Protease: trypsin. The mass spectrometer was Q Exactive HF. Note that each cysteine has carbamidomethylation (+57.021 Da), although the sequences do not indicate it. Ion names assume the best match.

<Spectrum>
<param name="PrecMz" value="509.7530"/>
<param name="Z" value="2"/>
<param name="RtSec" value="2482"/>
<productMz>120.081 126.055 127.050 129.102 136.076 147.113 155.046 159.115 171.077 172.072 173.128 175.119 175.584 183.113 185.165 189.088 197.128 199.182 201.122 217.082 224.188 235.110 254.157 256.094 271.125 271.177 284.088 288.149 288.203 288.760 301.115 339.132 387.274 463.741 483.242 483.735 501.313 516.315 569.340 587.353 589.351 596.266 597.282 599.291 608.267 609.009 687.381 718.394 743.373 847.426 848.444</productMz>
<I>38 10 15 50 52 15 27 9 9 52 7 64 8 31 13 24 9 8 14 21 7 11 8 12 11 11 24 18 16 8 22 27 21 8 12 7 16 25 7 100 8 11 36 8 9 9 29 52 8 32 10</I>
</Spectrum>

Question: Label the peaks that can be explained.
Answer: y1 +R 175.119, y2 +L 288.203, y3 +V 387.274, y4 +E 516.315, y5 +A 587.353, y6 +M 718.394, b2 +GN 172.072, b3 +E 301.115, y2-17 271.177, y5-18 569.340, b2-17 155.046, b3-17 284.088

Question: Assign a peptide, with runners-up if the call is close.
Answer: {"GNEMAEVLR": 0.99}

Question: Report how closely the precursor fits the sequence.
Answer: By calculation the m/z is 509.7529, which means an error of +0.1 ppm.

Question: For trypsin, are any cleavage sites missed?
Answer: No.

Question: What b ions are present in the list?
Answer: b2 and b3.

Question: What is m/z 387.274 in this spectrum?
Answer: That peak, m/z 387.274, is y3: the last 3 residues (VLR), charge 1+.